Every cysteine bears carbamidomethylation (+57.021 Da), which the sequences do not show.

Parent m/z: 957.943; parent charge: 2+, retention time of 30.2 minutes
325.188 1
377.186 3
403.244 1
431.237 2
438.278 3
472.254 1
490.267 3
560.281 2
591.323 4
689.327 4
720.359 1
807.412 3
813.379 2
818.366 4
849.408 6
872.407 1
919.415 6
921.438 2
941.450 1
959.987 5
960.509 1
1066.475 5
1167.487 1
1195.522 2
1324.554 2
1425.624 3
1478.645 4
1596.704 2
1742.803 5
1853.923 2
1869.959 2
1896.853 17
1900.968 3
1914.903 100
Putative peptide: ATFGITEEFTEEEQQR
Assignment confidence: very strong, 99%
Backbone bonds with an ion: 11 of 15
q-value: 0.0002
Peak identities:
m/z 377.186: b4
m/z 431.237: y3
m/z 472.254: b5-H2O
m/z 490.267: b5
m/z 560.281: y4
m/z 591.323: b6
m/z 689.327: y5
m/z 720.359: b7
m/z 818.366: y6
m/z 849.408: b8
m/z 919.415: y7
m/z 1066.475: y8
m/z 1195.522: y9
m/z 1324.554: y10
m/z 1425.624: y11
m/z 1742.803: y14

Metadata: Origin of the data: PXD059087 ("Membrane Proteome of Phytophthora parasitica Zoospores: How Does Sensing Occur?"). The sample was obtained from Phytophthora nicotianae. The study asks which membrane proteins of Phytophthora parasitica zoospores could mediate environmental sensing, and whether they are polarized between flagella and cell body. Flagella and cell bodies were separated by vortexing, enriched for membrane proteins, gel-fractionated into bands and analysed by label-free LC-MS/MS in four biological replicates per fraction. The sample: material: zoospore flagella membrane fraction; time: zoospore stage; medium: V8 liquid medium, then 2% water agar for 7 days, zoospores released in water; extract: membrane-enriched (Mem-PER), SDS-PAGE gel band in-gel tryptic digest. The proteins were cleaved with trypsin. Run on timsTOF Pro.